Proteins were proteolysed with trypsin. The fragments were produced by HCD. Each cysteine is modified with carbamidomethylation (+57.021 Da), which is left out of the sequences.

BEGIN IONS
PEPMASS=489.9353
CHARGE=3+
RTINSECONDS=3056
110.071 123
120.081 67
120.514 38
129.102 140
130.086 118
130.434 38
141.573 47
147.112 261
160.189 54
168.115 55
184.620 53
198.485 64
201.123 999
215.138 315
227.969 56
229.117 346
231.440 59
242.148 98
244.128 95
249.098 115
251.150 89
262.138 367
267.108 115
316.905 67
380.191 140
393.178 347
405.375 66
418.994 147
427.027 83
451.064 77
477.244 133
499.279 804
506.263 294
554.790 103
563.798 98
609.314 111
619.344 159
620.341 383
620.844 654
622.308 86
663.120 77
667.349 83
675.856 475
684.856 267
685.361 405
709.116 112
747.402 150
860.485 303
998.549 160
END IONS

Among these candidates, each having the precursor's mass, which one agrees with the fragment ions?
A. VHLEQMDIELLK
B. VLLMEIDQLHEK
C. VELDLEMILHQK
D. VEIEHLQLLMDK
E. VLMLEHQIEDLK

VEIEHLQLLMDK, candidate D. Matched b and y ions per candidate: 2 for A, 3 for B, 5 for C, 12 for D and 3 for E.

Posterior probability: 99%
Explained peaks: 147.112 y1, 262.138 y2, 393.178 y3, 506.263 y4, 619.344 y5, 747.402 y6, 860.485 y7, 499.279 y8 2+, 563.798 y9 2+, 620.341 y10 2+, 684.856 y11 2+, 229.117 b2, 129.102 y1-H2O, 130.086 y1-NH3, 244.128 y2-H2O, 554.790 y9-H2O 2+, 675.856 y11-H2O 2+, 201.123 a2, 242.148 int. LQ, 249.098 int. EH-H2O, 251.150 int. HL, 267.108 int. EH, 380.191 int. IEH, 110.071 imm H, 685.361 y11 2+ M+1